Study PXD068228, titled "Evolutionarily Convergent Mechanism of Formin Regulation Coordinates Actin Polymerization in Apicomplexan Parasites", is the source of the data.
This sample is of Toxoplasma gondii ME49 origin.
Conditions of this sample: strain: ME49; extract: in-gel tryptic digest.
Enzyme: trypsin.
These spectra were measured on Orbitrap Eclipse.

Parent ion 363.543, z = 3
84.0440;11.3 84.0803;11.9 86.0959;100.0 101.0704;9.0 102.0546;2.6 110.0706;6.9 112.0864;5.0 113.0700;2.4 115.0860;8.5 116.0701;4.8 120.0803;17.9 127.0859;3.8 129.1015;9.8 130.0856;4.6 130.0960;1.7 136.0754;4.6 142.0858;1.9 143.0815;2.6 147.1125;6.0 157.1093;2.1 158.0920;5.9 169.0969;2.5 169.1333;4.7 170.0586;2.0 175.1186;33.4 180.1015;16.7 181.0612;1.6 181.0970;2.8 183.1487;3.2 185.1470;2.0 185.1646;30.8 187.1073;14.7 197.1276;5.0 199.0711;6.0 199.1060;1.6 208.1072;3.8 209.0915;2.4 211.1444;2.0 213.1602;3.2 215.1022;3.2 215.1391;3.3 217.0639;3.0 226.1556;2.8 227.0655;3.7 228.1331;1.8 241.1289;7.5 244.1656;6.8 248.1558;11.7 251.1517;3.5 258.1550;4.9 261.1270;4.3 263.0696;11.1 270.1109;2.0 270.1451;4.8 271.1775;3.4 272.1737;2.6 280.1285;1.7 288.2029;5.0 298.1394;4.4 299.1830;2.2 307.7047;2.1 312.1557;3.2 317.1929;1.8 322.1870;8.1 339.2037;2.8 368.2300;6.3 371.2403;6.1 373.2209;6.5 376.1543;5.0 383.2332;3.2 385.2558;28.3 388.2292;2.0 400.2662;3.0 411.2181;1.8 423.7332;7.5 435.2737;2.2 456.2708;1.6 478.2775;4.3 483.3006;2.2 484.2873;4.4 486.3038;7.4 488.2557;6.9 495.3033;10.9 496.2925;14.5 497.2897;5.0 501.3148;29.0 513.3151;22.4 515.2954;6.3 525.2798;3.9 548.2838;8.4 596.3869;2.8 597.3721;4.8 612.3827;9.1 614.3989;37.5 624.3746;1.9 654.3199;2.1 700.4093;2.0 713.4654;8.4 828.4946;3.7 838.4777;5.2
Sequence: LM(ox)DVLTRPK - 0.99
Mods: oxidation on M2 | Formula: C47H85N13O14S | Theoretical neutral mass: 1087.6060 Da | Explained intensity: 36% | Bond coverage: 7 of 8 | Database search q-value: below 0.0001 | Protein match: Rhoptry neck protein RON8 (RON8, S8F1T4) | Location: 877-885 | Protein's organism: Toxoplasma gondii | Measured neutral mass: 1087.607 Da | Order not fixed by the main ion series: L1-M2
Peak labels: y1 147.1125; y2 244.1656; y3 400.2662; y4 501.3148; y5 614.3989; y5 2+ 307.7047; y6 713.4654; y7 828.4946; b2 261.1270; b3 376.1543; y1-H2O 129.1015; y1-NH3 130.0856; y2-H2O 226.1556; y4-H2O 483.3006; y4-NH3 484.2873; y5-H2O 596.3869; y5-NH3 597.3721; b2-CH4SO 197.1276; b3-CH4SO 312.1557; int. LTR 371.2403; immonium K-NH3 84.0803; immonium L/I 86.0959; immonium R-NH3 112.0864